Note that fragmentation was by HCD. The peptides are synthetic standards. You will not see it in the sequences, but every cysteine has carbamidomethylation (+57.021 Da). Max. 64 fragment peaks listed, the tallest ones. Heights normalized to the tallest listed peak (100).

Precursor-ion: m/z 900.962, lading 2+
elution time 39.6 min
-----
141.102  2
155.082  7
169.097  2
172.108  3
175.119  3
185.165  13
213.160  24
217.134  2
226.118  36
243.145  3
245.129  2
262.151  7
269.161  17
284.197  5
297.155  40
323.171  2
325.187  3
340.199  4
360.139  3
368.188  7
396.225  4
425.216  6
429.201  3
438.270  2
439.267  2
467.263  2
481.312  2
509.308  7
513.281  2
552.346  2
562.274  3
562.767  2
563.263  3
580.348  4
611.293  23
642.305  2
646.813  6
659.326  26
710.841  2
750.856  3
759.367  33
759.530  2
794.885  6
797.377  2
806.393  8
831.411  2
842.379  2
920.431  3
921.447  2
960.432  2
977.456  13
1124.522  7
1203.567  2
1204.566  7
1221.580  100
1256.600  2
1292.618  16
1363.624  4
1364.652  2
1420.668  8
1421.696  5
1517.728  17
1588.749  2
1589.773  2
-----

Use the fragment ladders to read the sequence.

Charge 2+ and m/z 900.962 put the neutral mass of the precursor at 1799.909 Da.

y series, read from the C-terminus, beginning at water plus a proton (19.018):
y1 175.119: +156.101 = R
y2 262.151: +87.032 = S
y3 425.216: +163.065 = Y
y4 562.274: +137.058 = H
y5 659.326: +97.052 = P
y6 806.393: +147.067 = F
y7 920.431: +114.038 = N
y8 977.456: +57.025 = G
y9 1124.522: +147.066 = F
y10 1221.580: +97.058 = P
y11 1292.618: +71.038 = A
y(n) 1420.668: +128.050 = a gap, perhaps Q, or A + G
y(n) 1517.728: +97.060 = P
Final y -> MH+: 283.19 = an unread stretch

b series, N-terminal residue first, counted from a proton (1.007):
b2 213.160: +212.153 = a gap, perhaps L/I + V
b3 284.197: +71.037 = A
b5 438.270: +154.073 = a gap, perhaps G + P
b6 509.308: +71.038 = A
b7 580.348: +71.040 = A

Across the two ladders, b 438.270 to the complement of y 1420.668: 57.01 = G

From these steps alone: [212.153 Da]APGAAPFGNFPHYSR.

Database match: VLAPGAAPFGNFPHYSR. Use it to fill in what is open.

The gap of 212.153 is VL, calculated 212.152.
Peptide mass: 1799.911 Da (calculated).

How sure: 99%
Peak labels: 175.119: y_1 | 262.151: y_2 | 425.216: y_3 | 562.274: y_4 | 659.326: y_5 | 806.393: y_6 | 920.431: y_7 | 977.456: y_8 | 1124.522: y_9 | 562.767: y_9²⁺ | 1221.580: y_10 | 611.293: y_10²⁺ | 1292.618: y_11 | 646.813: y_11²⁺ | 1420.668: y_13 | 710.841: y_13²⁺ | 1517.728: y_14 | 759.367: y_14²⁺ | 794.885: y_15²⁺ | 213.160: b_2 | 284.197: b_3 | 438.270: b_5 | 509.308: b_6 | 580.348: b_7 | 642.305: y_5-NH3 | 960.432: y_8-NH3 | 1203.567: y_10-H2O | 750.856: y_14-NH3²⁺ | 185.165: a_2 | 481.312: a_6 | 552.346: a_7 | 141.102: int. AP-CO | 155.082: int. PG | 169.097: int. AP | 217.134: int. PF-CO | 226.118: int. APG | 245.129: int. PF | 297.155: int. APGA | 563.263: int. PFGNF